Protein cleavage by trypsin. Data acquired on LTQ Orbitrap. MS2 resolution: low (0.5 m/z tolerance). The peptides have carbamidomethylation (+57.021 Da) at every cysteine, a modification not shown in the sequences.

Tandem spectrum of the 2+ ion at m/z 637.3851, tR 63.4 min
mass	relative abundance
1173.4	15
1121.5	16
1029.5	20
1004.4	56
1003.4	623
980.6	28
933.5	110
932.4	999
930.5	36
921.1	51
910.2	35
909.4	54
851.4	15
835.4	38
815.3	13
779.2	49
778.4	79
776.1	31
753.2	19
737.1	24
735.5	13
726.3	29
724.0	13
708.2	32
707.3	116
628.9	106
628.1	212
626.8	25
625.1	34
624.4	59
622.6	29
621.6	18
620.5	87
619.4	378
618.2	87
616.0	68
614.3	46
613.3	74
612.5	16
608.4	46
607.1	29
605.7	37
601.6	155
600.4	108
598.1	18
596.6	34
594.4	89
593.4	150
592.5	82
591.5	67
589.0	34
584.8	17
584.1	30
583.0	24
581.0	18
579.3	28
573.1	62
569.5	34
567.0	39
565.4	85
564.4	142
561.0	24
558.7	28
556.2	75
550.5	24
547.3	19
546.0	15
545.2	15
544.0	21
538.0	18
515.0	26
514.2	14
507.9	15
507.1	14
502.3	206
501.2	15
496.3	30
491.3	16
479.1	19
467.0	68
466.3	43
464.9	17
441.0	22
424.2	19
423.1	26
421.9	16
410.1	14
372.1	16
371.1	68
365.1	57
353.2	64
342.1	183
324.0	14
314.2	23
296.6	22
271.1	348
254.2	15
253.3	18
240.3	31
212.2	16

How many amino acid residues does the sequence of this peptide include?
Residue count: 13.

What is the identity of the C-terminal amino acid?
Lysine, i.e. K.

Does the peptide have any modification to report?
Yes, it carries a heavy SILAC label on K13.

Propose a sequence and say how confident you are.
NGVAPGAQILSIK(+6.02)
How sure: 99%

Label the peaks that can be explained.
932.4,y9
1003.4,y10
271.1,b3
628.1,precursor-H2O++
502.3,y10++
342.1,b4
707.3,y6
933.5,y9 M+1
778.4,y7
353.2,y3
1004.4,y10 M+1
779.2,y7 M+1
466.3,y4
835.4,y8
708.2,y6 M+1
496.3,b6
579.3,y5
314.2,a4

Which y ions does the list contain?
y3, y4, y5, y6, y7, y8, y9 and y10.